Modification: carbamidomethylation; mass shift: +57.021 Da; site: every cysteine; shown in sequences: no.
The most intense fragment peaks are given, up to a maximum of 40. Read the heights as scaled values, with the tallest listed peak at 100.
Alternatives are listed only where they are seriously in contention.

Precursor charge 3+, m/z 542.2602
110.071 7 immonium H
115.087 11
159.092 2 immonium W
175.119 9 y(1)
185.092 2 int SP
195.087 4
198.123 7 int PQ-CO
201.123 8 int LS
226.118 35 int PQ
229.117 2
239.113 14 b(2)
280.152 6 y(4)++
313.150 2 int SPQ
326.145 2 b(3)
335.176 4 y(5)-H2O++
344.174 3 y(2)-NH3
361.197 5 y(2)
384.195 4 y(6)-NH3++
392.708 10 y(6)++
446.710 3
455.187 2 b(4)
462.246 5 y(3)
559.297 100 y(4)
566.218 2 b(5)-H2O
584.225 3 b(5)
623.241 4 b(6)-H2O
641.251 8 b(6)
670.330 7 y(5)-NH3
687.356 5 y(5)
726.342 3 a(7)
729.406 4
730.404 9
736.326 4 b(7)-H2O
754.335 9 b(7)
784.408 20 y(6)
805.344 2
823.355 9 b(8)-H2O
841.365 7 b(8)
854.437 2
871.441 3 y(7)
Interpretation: THSEEGLSPQPTWR
Confidence: near certain, 99%
Mods: none | Monoisotopic mass: 1623.7641 Da | Precursor mass error: -3.3 ppm | Source protein: Zinc transporter ZIP4 (SLC39A4, Q6P5W5) | Species: Homo sapiens | Residues the ladder does not order: T1-H2

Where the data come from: The origin of the sample is Homo sapiens. Fragmentation type: HCD.